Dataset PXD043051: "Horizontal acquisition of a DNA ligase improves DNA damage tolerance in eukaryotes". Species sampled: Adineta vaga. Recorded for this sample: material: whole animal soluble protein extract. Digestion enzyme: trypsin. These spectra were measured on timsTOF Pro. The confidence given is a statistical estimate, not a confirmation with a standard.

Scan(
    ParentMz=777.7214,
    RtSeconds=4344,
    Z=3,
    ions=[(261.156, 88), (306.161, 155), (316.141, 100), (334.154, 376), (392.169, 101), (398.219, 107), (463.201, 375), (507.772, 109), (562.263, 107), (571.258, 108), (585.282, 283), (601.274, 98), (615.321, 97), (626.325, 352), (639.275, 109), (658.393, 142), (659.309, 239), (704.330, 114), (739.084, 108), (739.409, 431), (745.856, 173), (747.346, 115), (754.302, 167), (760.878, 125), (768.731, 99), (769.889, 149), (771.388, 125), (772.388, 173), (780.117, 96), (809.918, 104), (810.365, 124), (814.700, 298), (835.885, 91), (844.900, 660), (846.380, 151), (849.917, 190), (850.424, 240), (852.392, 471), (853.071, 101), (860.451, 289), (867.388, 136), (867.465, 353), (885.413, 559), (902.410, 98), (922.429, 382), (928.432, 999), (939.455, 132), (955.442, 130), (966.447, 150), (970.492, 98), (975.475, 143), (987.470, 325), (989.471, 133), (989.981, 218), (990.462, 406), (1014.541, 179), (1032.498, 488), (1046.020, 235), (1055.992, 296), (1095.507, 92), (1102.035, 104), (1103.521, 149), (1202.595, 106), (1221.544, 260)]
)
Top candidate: YDLLQHTTMVDFQLDIHNK [very strong, 99%]
Mass error: +2.5 ppm
Matched intensity: 28%
Protein match: Eukaryotic translation initiation factor 3 subunit E (BJG266_LOCUS11599, A0A813QBQ5)
Observed mass: 2330.142 Da
Order not fixed by the main ion series: Y1-L3, L4-Q5, H6-M9, D15-I16, N18-K19
Identified fragments:
ion	m/z
b(14)-17(2+)	844.900
y(6)	739.409
y(7)	867.465
y(5)	626.325
y(14)(2+)+i	850.424
b(11)(2+)	659.309
y(14)(2+)	849.917
y(8)	1014.541
y(13)-18(2+)	772.388
b(9)	1103.521
b(8)-17	955.442
y(8)(2+)	507.772
y(3)	398.219
b(10)	1202.595
b(15)-17(2+)	902.410
y(16)(2+)	970.492
b(5)-18	615.321
y(2)	261.156